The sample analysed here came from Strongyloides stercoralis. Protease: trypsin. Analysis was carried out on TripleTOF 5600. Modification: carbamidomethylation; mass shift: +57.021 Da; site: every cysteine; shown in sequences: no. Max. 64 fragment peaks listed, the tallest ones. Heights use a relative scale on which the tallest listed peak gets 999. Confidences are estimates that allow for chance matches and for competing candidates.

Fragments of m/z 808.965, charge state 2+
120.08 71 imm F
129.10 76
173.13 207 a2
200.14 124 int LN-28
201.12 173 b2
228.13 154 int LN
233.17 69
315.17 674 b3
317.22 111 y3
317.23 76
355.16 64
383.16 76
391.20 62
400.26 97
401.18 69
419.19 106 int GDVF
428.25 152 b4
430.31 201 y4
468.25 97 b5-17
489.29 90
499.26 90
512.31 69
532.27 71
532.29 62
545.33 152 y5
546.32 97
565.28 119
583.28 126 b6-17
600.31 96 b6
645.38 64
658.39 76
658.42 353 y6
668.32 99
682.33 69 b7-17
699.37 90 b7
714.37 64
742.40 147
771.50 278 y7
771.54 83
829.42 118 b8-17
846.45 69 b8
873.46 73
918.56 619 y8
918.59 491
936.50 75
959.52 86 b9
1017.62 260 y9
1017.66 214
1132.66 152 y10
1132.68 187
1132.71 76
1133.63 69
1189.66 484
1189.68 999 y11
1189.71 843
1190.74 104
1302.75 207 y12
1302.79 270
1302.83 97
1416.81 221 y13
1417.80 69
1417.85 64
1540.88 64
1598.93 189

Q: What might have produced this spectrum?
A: SLNLGDVFILDLGLK
Chance of being right: 0.99

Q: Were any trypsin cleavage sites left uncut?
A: There are none.

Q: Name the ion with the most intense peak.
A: Peak m/z 1189.68 -> y11: the last 11 residues (GDVFILDLGLK), charge 1+.